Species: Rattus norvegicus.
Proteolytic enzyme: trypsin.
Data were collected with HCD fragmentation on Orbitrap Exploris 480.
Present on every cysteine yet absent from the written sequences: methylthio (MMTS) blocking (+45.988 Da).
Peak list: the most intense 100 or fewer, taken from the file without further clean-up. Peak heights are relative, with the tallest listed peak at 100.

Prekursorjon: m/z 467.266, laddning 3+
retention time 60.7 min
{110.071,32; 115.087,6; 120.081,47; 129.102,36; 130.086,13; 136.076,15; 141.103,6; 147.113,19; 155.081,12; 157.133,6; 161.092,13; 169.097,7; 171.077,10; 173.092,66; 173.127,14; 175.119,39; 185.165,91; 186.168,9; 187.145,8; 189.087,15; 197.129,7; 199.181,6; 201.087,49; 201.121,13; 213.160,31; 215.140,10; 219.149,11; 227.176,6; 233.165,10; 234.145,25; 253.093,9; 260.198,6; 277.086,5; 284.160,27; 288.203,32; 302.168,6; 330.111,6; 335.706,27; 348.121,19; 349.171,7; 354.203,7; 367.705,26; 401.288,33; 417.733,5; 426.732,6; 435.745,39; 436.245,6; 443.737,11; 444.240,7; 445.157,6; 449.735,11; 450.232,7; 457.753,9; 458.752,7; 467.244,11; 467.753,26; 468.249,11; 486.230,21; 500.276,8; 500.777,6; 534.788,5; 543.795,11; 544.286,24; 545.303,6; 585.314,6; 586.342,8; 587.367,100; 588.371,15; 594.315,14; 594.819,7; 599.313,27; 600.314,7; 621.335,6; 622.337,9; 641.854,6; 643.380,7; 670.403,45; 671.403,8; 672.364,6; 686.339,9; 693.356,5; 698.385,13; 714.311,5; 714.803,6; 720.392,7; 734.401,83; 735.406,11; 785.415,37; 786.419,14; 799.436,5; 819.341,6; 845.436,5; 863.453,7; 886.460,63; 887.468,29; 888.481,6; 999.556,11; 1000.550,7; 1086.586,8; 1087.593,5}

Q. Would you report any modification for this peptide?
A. No, none.

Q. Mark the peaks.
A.
- H immonium, 110.071
- y1-H2O, 129.102
- y1-NH3, 130.086
- y1, 147.113
- a2, 185.165
- a2 iso1, 186.168
- b2, 213.160
- y2, 234.145
- int LTS-H2O, 284.160
- int LTS, 302.168
- y3, 349.171
- y8++, 443.737
- y8++ iso1, 444.240
- y4, 486.230
- y9++, 500.276
- y9++ iso1, 500.777
- y10-H2O++, 534.788
- y10++, 543.795
- y11-H2O++, 585.314
- y11++, 594.315
- y11++ iso1, 594.819
- y5, 599.313
- y5 iso1, 600.314
- y12-H2O++, 641.854
- y6, 698.385
- y7, 785.415
- y7 iso1, 786.419
- y8, 886.460
- y8 iso1, 887.468
- y9, 999.556
- y10, 1086.586
- y10 iso1, 1087.593

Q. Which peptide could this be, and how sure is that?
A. VLTSLTSVLHDSK, confident
Likely interfering peptide: AEM[Oxidation]WLIR (2+, m/z 467.74): y1 175.119, b2 201.087, y2 288.203, b3 348.121, y3 401.288, y4 587.367, y5 734.401